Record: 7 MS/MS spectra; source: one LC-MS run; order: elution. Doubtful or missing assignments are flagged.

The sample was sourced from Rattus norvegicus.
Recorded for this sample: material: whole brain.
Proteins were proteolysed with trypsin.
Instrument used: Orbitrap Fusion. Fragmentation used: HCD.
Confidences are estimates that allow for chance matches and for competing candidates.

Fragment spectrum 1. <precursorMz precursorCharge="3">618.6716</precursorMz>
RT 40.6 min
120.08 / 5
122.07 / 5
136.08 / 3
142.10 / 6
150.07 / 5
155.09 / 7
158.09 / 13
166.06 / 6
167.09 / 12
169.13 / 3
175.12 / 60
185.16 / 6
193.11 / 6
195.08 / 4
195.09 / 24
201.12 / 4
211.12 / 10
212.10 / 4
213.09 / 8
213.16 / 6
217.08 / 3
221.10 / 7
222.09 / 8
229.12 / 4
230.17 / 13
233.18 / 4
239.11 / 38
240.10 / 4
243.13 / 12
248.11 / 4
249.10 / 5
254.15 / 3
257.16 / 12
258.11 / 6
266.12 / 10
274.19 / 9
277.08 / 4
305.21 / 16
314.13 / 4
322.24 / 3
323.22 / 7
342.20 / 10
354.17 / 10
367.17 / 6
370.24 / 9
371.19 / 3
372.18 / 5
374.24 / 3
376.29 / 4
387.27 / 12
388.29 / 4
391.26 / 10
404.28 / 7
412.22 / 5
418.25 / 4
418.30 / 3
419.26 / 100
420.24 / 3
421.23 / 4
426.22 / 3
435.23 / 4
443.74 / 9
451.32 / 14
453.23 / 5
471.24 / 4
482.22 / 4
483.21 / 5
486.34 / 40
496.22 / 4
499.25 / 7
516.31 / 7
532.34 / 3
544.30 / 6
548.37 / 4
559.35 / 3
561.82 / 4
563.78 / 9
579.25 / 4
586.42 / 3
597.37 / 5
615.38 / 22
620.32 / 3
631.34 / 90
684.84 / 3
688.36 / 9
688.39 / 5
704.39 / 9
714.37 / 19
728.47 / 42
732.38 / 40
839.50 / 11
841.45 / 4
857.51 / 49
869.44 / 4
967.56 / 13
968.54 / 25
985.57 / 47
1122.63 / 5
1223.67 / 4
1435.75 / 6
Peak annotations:
* 158.09 = y1-NH3
* 175.12 = y1
* 185.16 = internal-VL-CO
* 201.12 = internal-EV-CO
* 211.12 = internal-TH-CO
* 213.09 = internal-PD
* 213.16 = internal-VL
* 217.08 = internal-DT
* 221.10 = internal-TH-H2O
* 229.12 = internal-EV
* 239.11 = internal-TH
* 240.10 = internal-QE-H2O
* 243.13 = internal-EL
* 257.16 = y2-NH3
* 258.11 = internal-QE
* 266.12 = internal-HQ
* 274.19 = y2
* 305.21 = cleaved tag
* 314.13 = internal-PDT
* 342.20 = internal-LEV
* 354.17 = internal-ELE-H2O
* 367.17 = internal-THQ
* 370.24 = y3-NH3
* 371.19 = internal-QEL
* 372.18 = internal-ELE
* 387.27 = y3
* 391.26 = a1
* 419.26 = b1
* 426.22 = b5-H2O++
* 435.23 = b5++
* 471.24 = internal-ELEV
* 486.34 = y4
* 496.22 = internal-THQE
* 499.25 = b6++
* 516.31 = b2
* 561.82 = y9++
* 563.78 = b7++
* 579.25 = internal-PDTHQ
* 597.37 = y5-H2O
* 615.38 = y5
* 620.32 = b8++
* 631.34 = b3
* 684.84 = b9++
* 704.39 = a4
* 714.37 = b4-H2O
* 728.47 = y6
* 732.38 = b4
* 839.50 = y7-H2O
* 841.45 = a5
* 857.51 = y7
* 869.44 = b5
* 967.56 = y8-H2O
* 968.54 = y8-NH3
* 985.57 = y8
* 1122.63 = y9
* 1223.67 = y10
* 1435.75 = y12
Potential peptides:
  [TMTpro]-NPDTHQELEVLVR [very strong, 99%]
Modified residues: a TMTpro tag on the N-terminus
Precursor error: -2.0 ppm
Backbone bonds with an ion: 12 of 12

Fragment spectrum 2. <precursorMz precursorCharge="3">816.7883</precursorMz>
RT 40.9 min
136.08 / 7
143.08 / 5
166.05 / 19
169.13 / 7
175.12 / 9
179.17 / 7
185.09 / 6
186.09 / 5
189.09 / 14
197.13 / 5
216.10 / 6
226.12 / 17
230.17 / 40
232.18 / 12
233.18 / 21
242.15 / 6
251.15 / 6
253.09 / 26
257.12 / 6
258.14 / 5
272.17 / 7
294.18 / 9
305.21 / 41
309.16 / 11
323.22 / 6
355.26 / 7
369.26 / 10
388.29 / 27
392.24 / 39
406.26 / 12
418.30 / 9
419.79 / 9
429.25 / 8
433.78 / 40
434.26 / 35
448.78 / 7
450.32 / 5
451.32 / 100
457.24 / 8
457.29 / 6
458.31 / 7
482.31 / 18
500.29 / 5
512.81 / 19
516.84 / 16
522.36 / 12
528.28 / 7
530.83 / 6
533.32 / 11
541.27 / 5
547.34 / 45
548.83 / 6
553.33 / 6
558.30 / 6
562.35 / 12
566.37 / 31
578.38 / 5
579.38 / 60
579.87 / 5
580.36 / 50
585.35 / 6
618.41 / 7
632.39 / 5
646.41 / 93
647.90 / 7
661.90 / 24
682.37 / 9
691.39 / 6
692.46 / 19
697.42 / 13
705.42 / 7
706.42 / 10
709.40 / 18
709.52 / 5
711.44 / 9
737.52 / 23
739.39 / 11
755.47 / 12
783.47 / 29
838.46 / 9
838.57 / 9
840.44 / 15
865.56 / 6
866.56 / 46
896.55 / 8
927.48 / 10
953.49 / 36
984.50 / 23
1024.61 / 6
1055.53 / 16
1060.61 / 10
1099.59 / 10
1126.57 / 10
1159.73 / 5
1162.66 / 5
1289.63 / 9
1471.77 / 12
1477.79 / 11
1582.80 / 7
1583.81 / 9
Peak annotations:
* 136.08 = immonium Y
* 216.10 = internal-AGS
* 294.18 = internal-PPV
* 305.21 = cleaved tag
* 369.26 = b1++
* 433.78 = b2++
* 451.32 = y1
* 457.24 = internal-PPVY
* 482.31 = b3++
* 528.28 = internal-PPVYA
* 530.83 = b4++
* 562.35 = y2-H2O
* 580.36 = y2
* 661.90 = b6++
* 691.39 = y3-H2O
* 697.42 = b7++
* 709.40 = y3
* 709.52 = a1
* 737.52 = b1
* 838.57 = a2
* 840.44 = y4
* 866.56 = b2
* 927.48 = y5
* 984.50 = y6
* 1055.53 = y7
* 1126.57 = y8
* 1159.73 = b5
* 1289.63 = y9
* 1582.80 = y12
* 1583.81 = y12 iso1
Potential peptides:
  [TMTpro]-K[TMTpro]EPPVYAAGSMEEK[TMTpro] [very strong, 99%]
Modified residues: a TMTpro tag on the N-terminus, a TMTpro tag on K1 and a TMTpro tag on K14
Precursor error: -4.9 ppm
Backbone bonds with an ion: 13 of 13

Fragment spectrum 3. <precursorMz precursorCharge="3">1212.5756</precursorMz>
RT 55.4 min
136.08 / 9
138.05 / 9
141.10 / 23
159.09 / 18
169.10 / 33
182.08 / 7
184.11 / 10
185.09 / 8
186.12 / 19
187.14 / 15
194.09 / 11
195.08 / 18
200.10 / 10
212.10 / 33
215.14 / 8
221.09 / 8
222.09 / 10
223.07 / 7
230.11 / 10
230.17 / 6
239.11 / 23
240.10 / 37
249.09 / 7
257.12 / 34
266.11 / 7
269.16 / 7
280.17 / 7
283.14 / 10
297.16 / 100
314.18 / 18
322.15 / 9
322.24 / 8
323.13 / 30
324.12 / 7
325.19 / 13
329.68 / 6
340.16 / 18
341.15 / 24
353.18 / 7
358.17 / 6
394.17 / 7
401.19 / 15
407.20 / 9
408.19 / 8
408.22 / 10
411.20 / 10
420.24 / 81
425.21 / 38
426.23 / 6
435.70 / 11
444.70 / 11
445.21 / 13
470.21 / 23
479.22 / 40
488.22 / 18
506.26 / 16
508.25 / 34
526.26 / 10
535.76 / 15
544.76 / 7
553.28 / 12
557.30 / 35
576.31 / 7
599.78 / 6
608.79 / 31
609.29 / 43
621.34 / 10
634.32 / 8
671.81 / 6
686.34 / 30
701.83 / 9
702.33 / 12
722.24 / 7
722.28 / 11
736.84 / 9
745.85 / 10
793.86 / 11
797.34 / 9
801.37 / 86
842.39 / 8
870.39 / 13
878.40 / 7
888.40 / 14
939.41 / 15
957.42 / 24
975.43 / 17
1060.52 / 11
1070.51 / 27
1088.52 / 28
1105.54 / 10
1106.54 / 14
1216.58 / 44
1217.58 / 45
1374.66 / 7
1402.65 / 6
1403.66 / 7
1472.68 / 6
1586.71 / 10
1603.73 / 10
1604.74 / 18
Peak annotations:
* 212.10 = y2-H2O
* 230.11 = y2
* 535.76 = b7-H2O++
* 544.76 = b7++
* 609.29 = b8++
* 801.37 = b11++
* 870.39 = y9-H2O
* 888.40 = y9
* 1070.51 = b7-H2O
* 1088.52 = b7
* 1217.58 = b8
* 1374.66 = b19++
Potential peptides:
  [TMTpro]-ALMSHDEEC[Carbamidomethyl]SHAFPTPNSK[TMTpro]LGSGTENNP [weak, 60%]
  something unlisted [weak, 40%]

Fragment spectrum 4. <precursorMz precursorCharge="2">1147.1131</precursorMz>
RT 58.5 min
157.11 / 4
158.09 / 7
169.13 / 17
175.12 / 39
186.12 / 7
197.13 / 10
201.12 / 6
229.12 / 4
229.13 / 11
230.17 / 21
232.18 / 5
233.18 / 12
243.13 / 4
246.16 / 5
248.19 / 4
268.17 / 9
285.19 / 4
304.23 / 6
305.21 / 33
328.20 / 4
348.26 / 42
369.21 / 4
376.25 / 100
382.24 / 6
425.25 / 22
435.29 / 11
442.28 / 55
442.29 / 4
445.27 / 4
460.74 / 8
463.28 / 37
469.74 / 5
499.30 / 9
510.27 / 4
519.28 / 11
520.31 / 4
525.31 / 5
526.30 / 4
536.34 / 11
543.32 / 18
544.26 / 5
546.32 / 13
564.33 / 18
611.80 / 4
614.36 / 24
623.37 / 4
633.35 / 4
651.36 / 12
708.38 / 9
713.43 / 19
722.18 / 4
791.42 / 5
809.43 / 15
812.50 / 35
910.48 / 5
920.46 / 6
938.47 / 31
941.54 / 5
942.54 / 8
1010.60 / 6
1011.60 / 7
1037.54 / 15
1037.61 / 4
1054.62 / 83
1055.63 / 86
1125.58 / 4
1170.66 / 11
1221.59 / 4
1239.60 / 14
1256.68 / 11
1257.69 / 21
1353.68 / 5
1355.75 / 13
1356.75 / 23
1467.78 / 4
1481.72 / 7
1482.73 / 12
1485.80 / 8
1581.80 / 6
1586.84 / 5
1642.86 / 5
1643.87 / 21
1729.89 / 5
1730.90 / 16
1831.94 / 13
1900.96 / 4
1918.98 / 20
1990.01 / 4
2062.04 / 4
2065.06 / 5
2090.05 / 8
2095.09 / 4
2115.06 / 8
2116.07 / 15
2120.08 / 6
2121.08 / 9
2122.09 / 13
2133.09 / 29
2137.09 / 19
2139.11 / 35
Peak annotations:
* 157.11 = y1-H2O
* 158.09 = y1-NH3
* 169.13 = internal-PV-CO
* 175.12 = y1
* 197.13 = internal-PV
* 201.12 = internal-EV-CO
* 229.12 = internal-EV
* 229.13 = y2-NH3
* 243.13 = internal-LE
* 246.16 = y2
* 268.17 = internal-PVA
* 305.21 = cleaved tag
* 328.20 = y3-NH3
* 348.26 = a1
* 369.21 = internal-VATP
* 376.25 = b1
* 425.25 = y4-NH3
* 435.29 = a2
* 442.28 = y4
* 445.27 = b2-H2O
* 463.28 = b2
* 525.31 = y5-H2O
* 526.30 = y5-NH3
* 536.34 = a3
* 543.32 = y5
* 546.32 = b3-H2O
* 564.33 = b3
* 614.36 = y6
* 623.37 = a4
* 633.35 = b4-H2O
* 651.36 = b4
* 708.38 = b5
* 713.43 = y7
* 791.42 = b6-H2O
* 809.43 = b6
* 812.50 = y8
* 910.48 = a7
* 920.46 = b7-H2O
* 938.47 = b7
* 941.54 = y9
* 1037.54 = b8
* 1054.62 = y10
* 1055.63 = y10 iso1
* 1221.59 = b10-H2O
* 1239.60 = b10
* 1256.68 = y12
* 1355.75 = y13
* 1481.72 = b12
* 1482.73 = b12 iso1
* 1642.86 = y16
* 1729.89 = y17
* 1900.96 = y19-NH3
Potential peptides:
  [TMTpro]-ASTSGTEVSDLEVVATPVAR [very strong, 99%]
Modified residues: a TMTpro tag on the N-terminus
Precursor error: -0.7 ppm
Backbone bonds with an ion: 17 of 19

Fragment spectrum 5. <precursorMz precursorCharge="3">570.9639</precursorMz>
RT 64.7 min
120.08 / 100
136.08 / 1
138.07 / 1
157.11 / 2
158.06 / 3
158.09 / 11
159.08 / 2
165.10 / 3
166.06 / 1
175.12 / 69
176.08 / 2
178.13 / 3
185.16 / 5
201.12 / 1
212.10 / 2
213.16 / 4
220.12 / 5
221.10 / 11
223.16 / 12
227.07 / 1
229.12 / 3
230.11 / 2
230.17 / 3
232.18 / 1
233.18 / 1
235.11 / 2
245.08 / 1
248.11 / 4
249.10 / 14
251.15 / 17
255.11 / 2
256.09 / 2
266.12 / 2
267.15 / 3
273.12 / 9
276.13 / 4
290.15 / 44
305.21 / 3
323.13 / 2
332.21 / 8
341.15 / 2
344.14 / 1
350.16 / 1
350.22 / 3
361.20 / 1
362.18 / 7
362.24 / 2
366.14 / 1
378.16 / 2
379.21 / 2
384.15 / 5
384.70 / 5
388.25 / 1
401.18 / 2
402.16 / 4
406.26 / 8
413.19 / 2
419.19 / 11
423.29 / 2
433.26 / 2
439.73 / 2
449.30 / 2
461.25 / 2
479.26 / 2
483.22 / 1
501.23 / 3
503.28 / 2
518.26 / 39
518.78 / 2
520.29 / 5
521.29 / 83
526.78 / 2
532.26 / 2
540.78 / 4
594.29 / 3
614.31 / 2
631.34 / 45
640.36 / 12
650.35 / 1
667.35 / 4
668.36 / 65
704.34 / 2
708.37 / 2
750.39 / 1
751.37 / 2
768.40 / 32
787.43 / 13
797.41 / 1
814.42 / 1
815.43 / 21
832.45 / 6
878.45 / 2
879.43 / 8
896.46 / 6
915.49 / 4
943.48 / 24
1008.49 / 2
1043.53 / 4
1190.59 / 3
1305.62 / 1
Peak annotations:
* 120.08 = immonium F
* 157.11 = y1-H2O
* 158.09 = y1-NH3
* 175.12 = y1
* 185.16 = internal-LV-CO
* 201.12 = internal-VE-CO
* 213.16 = internal-LV
* 223.16 = internal-HL-CO
* 227.07 = internal-ED-H2O
* 229.12 = internal-VE
* 245.08 = internal-ED
* 251.15 = internal-HL
* 266.12 = internal-QH
* 273.12 = y2-NH3
* 276.13 = internal-FQ
* 290.15 = y2
* 305.21 = cleaved tag
* 344.14 = internal-VED
* 350.22 = internal-HLV
* 379.21 = internal-QHL
* 384.70 = y6++
* 401.18 = y3-H2O
* 402.16 = y3-NH3
* 406.26 = b1
* 413.19 = internal-FQH
* 419.19 = y3
* 439.73 = y7-H2O++
* 479.26 = internal-HLVE
* 501.23 = y4-NH3
* 503.28 = b2-H2O
* 518.26 = y4
* 521.29 = b2
* 532.26 = b6-NH3++
* 540.78 = b6++
* 614.31 = y5-NH3
* 631.34 = y5
* 640.36 = a3
* 650.35 = b3-H2O
* 668.36 = b3
* 750.39 = y6-H2O
* 751.37 = y6-NH3
* 768.40 = y6
* 787.43 = a4
* 797.41 = b4-H2O
* 815.43 = b4
* 878.45 = y7-H2O
* 879.43 = y7-NH3
* 896.46 = y7
* 915.49 = a5
* 943.48 = b5
* 1043.53 = y8
* 1190.59 = y9
* 1305.62 = y10
Potential peptides:
  [TMTpro]-TDFFQHLVEDR [very strong, 99%]
Modified residues: a TMTpro tag on the N-terminus
Precursor error: +0.1 ppm
Backbone bonds with an ion: 10 of 10

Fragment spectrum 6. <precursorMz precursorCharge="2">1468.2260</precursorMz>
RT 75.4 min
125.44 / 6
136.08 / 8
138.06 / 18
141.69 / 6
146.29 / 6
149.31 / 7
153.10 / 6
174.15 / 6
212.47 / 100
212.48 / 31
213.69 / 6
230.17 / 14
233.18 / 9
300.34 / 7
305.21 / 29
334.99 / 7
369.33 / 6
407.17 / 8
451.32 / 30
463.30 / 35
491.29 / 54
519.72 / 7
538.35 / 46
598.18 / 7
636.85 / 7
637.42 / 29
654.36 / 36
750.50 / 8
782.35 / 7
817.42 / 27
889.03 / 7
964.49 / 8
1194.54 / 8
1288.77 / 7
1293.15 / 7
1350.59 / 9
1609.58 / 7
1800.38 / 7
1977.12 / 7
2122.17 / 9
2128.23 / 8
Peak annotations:
* 136.08 = immonium Y
* 305.21 = cleaved tag
* 451.32 = y1
* 463.30 = a1
* 491.29 = b1
* 538.35 = y2
* 637.42 = y3
* 654.36 = b2
* 750.50 = y4
* 817.42 = b3
* 964.49 = b4
* 1194.54 = b6
* 1350.59 = b8-H2O
Potential peptides:
  [TMTpro]-WYYFDDSSVSTASEDQIVSK[TMTpro] [strong, 90%]
Modified residues: a TMTpro tag on the N-terminus and a TMTpro tag on K20
Precursor error: -1.6 ppm
Backbone bonds with an ion: 9 of 19

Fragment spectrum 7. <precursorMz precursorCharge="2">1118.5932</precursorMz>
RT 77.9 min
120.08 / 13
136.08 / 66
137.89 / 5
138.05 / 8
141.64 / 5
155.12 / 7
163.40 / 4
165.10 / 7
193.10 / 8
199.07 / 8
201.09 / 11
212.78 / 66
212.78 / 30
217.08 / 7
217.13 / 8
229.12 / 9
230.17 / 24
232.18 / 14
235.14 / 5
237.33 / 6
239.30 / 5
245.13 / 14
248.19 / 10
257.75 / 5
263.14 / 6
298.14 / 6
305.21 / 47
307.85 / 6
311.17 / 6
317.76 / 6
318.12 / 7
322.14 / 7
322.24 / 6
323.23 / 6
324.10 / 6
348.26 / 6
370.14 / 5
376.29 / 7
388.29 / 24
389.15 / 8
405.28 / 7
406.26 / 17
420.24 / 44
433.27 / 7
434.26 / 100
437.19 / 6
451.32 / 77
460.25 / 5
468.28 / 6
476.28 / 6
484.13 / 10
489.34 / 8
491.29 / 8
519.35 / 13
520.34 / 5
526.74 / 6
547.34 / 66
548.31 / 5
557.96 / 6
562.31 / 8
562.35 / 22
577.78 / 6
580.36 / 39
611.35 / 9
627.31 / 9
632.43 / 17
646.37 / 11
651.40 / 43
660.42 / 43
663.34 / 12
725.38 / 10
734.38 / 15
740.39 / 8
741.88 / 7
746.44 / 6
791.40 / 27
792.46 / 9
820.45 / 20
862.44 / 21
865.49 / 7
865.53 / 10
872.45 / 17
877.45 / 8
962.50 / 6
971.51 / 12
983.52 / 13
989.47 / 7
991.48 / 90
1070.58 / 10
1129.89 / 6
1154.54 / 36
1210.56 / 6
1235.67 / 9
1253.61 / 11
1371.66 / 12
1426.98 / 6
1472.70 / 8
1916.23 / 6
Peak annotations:
* 136.08 = immonium Y
* 305.21 = cleaved tag
* 389.15 = internal-C[Carbamidomethyl]LD
* 406.26 = a1
* 434.26 = b1
* 437.19 = internal-IC[Carbamidomethyl]Y
* 451.32 = y1
* 484.13 = internal-C[Carbamidomethyl]YC[Carbamidomethyl]
* 519.35 = a2
* 547.34 = b2
* 562.35 = y2-H2O
* 580.36 = y2
* 632.43 = a3
* 651.40 = y3
* 660.42 = b3
* 792.46 = a4
* 820.45 = b4
* 865.53 = y5
* 983.52 = b5
* 1235.67 = y8-H2O
* 1371.66 = b8
* 1472.70 = b9
Potential peptides:
  [TMTpro]-ELIC[Carbamidomethyl]YC[Carbamidomethyl]LDTIAEK[TMTpro] [very strong, 99%]
Modified residues: a TMTpro tag on the N-terminus, carbamidomethylation on C4, carbamidomethylation on C6 and a TMTpro tag on K13
Precursor error: -2.6 ppm
Backbone bonds with an ion: 10 of 12